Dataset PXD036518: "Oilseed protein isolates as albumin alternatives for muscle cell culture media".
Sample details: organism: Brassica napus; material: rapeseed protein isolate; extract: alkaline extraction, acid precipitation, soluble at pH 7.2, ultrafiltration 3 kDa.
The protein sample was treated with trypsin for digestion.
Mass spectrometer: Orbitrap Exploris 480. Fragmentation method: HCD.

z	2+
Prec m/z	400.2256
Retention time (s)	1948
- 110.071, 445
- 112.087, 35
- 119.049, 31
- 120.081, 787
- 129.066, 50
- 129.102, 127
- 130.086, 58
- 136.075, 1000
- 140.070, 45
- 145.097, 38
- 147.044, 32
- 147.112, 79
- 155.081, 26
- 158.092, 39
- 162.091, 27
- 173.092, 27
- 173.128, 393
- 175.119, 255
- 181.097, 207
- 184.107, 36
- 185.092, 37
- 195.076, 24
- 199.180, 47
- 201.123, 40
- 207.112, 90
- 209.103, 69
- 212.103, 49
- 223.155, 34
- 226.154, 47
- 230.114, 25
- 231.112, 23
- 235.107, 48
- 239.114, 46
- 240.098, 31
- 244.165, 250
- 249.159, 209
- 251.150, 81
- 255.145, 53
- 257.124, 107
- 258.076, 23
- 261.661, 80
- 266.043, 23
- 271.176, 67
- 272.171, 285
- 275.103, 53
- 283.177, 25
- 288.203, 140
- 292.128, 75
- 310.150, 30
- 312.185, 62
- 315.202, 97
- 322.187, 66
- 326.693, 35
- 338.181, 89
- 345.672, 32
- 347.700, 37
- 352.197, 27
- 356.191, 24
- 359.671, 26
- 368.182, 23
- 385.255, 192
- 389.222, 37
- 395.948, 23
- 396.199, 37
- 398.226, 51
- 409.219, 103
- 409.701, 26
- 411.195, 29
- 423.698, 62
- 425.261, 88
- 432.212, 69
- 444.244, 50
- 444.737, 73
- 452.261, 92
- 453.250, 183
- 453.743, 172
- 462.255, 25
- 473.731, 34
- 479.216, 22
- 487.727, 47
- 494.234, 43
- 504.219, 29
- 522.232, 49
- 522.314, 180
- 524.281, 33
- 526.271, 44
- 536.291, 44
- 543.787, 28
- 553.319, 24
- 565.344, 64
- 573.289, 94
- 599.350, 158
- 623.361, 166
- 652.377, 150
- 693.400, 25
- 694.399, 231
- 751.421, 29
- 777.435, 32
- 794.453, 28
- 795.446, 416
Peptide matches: {"FSIHAPK": "99%"}
PTMs: none
Elemental formula: C38H58N10O9
Calculated mass: 798.4388 Da
Precursor error: -2.7 ppm
Share of listed intensity explained: 27%
Backbone bonds with an ion: 6 of 6
Observed mass: 798.437 Da
Residues the ladder does not order: none
Fragment ions: 110.071 = imm H | 120.081 = imm F | 129.102 = y1-18 | 130.086 = y1-17 | 147.112 = y1 | 207.112 = a2 | 226.154 = y2-18 | 235.107 = b2 | 244.165 = y2 | 283.177 = y5^2+ | 315.202 = y3 | 322.187 = int(IHA) | 326.693 = y6^2+ | 338.181 = int(SIH) | 409.219 = int(SIHA) | 452.261 = y4 | 565.344 = y5 | 652.377 = y6
Further peaks fit a co-eluting peptide: IYQTATHLPR (3+, m/z 400.55): 175.119 = y1 | 272.171 = y2 | 385.255 = y3 | 522.314 = y4 | 623.361 = y5 | 694.399 = y6 | 795.446 = y7